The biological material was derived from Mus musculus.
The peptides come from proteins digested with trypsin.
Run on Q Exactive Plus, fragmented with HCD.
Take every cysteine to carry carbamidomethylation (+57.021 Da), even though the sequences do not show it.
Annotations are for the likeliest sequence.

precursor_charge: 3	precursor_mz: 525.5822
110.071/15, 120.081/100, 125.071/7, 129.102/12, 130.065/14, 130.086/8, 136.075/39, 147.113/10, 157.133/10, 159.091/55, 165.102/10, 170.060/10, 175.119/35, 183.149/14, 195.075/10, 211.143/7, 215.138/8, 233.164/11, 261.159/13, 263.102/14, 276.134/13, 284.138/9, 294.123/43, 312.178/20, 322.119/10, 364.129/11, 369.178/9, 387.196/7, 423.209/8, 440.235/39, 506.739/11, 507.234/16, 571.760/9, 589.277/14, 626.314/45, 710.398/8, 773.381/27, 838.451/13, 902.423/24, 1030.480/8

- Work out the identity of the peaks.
  y1 (175.119), y2 (312.178), y3 (440.235), y4 (626.314), y5 (773.381), y5(2+) (387.196), y6 (902.423), y7 (1030.480), y8(2+) (589.277), y3-17 (423.209), y7-18(2+) (506.739), y7-17(2+) (507.234), b2-17 (195.075), internal FQ (276.134), internal PW (284.138), imm H (110.071), imm F (120.081), imm W (159.091)

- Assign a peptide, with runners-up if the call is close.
  1) NPWFQEFWQHR [very strong]

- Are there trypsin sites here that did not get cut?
  The peptide contains none.

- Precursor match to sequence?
  The calculated value is m/z 525.5811, and the resulting error is +2.1 ppm.

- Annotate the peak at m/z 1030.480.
  m/z 1030.480 is identified as y7, representing the last 7 residues (QEFWQHR), charge 1+.

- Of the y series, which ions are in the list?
  y1, y2, y3, y4, y5, y6, y7 and y8.